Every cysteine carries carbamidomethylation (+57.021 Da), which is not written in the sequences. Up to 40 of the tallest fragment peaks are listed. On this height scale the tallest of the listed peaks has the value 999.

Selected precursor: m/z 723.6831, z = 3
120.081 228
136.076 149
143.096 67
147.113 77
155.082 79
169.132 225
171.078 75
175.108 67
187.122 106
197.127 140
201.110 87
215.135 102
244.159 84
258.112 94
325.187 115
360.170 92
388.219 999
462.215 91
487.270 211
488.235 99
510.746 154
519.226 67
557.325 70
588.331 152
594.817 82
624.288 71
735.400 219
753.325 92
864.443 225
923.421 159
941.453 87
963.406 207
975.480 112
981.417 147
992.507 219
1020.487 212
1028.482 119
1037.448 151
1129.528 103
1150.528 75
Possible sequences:
1. ITYGETGGN[Deamidated]SPVQEFTVPGSK - fair
Measured neutral mass: 2168.027 Da
Fragment matches:
147.113 y1
388.219 y4
588.331 y6
735.400 y7
864.443 y8
992.507 y9
594.817 y11^2
1028.482 y20^2
215.135 b2
981.417 b10
975.480 y9-NH3
488.235 y9-NH3^2
197.127 b2-H2O
963.406 b10-H2O
155.082 internal-PG
325.187 internal-PVQ
120.081 imm. F
136.076 imm. Y

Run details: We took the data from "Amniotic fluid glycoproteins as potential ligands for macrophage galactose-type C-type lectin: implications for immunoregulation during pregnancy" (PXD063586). Derived from Homo sapiens. The sample: material: amniotic fluid. enzyme=trypsin. Mass spectrometer: Orbitrap Exploris 480.